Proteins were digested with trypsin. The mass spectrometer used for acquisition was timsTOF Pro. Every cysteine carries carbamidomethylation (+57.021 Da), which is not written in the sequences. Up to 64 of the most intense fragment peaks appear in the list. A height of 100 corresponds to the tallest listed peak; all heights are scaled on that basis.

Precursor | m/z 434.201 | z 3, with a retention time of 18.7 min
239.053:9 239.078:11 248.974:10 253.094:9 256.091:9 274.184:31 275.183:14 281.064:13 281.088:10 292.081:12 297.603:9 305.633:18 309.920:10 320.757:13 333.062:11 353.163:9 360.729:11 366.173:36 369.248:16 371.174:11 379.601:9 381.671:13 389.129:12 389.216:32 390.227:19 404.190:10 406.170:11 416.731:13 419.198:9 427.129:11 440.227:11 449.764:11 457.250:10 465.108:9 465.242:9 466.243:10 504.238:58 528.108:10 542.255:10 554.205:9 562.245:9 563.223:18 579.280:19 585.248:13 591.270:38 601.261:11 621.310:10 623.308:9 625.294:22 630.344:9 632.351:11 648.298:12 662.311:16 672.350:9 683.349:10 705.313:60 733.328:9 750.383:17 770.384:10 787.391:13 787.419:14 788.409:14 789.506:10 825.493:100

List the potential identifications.
LDHVMGGSDDVR
Certainty: very strong, 99%
Other contenders: nothing close

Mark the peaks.
y2 274.184
y3 389.216
y4 504.238
y5 591.270
y6 648.298
y7 705.313
y7++ 353.163
b3 366.173
b4 465.242
y11-H2O++ 585.248

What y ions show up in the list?
y2, y3, y4, y5, y6 and y7.

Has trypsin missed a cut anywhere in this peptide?
No, none.

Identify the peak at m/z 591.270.
m/z 591.270: y5, the last 5 residues (SDDVR), charge 1+.